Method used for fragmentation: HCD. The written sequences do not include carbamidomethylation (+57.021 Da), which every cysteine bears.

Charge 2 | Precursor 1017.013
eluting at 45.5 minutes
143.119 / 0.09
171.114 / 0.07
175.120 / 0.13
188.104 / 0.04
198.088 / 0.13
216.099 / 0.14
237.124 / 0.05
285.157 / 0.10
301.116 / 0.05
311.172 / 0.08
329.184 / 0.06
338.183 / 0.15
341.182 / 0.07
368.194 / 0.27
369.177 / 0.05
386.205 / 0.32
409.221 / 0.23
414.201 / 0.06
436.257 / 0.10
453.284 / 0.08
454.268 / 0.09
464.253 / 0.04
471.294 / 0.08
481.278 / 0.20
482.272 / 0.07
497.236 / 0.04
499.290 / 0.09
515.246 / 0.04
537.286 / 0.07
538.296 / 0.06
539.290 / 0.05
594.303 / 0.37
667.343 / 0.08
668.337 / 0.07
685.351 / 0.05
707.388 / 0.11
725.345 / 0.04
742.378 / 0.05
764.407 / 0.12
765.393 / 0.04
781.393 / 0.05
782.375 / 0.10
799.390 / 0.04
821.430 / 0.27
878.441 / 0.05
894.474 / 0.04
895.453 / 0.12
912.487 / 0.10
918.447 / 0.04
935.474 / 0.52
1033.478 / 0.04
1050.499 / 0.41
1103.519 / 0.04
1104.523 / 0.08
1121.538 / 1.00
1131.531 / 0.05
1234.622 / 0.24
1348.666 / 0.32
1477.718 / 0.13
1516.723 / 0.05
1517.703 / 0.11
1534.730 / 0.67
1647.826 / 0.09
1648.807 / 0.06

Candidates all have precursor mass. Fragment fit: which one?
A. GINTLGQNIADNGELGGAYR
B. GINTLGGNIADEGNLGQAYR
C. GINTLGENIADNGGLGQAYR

C, which is GINTLGENIADNGGLGQAYR. b and y ions matched to peaks: 11 for A, 15 for B and 23 for C.

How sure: confident
Assigned peaks:
143.119 → a2
171.114 → b2
175.120 → y1
188.104 → NT-CO internal
198.088 → NT-H2O internal
216.099 → NT internal
285.157 → b3
301.116 → GEN internal
311.172 → INT-H2O internal
329.184 → INT internal
338.183 → y2
368.194 → b4-H2O
369.177 → b4-NH3
386.205 → b4
409.221 → y3
414.201 → LGEN internal
471.294 → a5
481.278 → b5-H2O
499.290 → b5
537.286 → y4
538.296 → b6-H2O
539.290 → b6-NH3
594.303 → y5
667.343 → b7-H2O
685.351 → b7
707.388 → y6
764.407 → y7
781.393 → b8-H2O
782.375 → b8-NH3
799.390 → b8
821.430 → y8
894.474 → b9-H2O
895.453 → b9-NH3
912.487 → b9
918.447 → y9-NH3
935.474 → y9
1033.478 → y10-NH3
1050.499 → y10
1103.519 → y11-H2O
1121.538 → y11
1234.622 → y12
1348.666 → y13
1477.718 → y14
1516.723 → y15-H2O
1517.703 → y15-NH3
1534.730 → y15
1647.826 → y16